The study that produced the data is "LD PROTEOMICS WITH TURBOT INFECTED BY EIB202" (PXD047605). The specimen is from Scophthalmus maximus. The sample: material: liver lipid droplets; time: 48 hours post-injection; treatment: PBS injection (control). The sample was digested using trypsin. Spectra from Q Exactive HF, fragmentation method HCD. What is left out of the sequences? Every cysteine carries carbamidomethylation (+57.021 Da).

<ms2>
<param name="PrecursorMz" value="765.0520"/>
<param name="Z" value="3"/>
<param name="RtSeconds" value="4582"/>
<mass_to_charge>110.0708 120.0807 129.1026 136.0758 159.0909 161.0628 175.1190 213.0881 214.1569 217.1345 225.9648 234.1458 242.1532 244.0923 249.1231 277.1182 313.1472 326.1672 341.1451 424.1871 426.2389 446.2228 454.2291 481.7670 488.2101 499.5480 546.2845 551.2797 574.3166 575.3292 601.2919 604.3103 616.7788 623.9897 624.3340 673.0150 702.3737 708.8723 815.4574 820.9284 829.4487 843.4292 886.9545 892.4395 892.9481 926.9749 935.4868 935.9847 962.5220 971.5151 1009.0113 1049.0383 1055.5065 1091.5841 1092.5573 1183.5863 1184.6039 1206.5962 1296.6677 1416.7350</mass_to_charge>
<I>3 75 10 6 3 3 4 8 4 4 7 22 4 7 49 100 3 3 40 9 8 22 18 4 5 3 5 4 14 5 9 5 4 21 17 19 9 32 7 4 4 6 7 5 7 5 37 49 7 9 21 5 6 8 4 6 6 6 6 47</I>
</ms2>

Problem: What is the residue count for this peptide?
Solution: Peptide length = 19 residues.

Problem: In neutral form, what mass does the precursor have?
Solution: Subtract 1.00728 from the m/z and multiply the result by 3: 2292.134 Da.

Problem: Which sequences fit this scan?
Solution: FEFPDQLPLDEFLQKPDSK (99%)

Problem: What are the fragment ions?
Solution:
- F immonium, 120.0807
- y1-H2O, 129.1026
- int. PD, 213.0881
- y2, 234.1458
- int. DQ, 244.0923
- a2, 249.1231
- b2, 277.1182
- int. PLD, 326.1672
- int. PDQ, 341.1451
- b3, 424.1871
- y4, 446.2228
- int. PDQL, 454.2291
- y8++, 481.7670
- int. FPDQ, 488.2101
- y9++, 546.2845
- int. PDQLP, 551.2797
- y5, 574.3166
- y16+++, 623.9897
- y17+++, 673.0150
- y6, 702.3737
- y12++, 708.8723
- y7, 815.4574
- y14-NH3++, 820.9284
- y14++, 829.4487
- y15++, 886.9545
- y16-NH3++, 926.9749
- y16++, 935.4868
- y16++ iso1, 935.9847
- y8, 962.5220
- y17++, 1009.0113
- y9, 1091.5841
- y10, 1206.5962
- y12, 1416.7350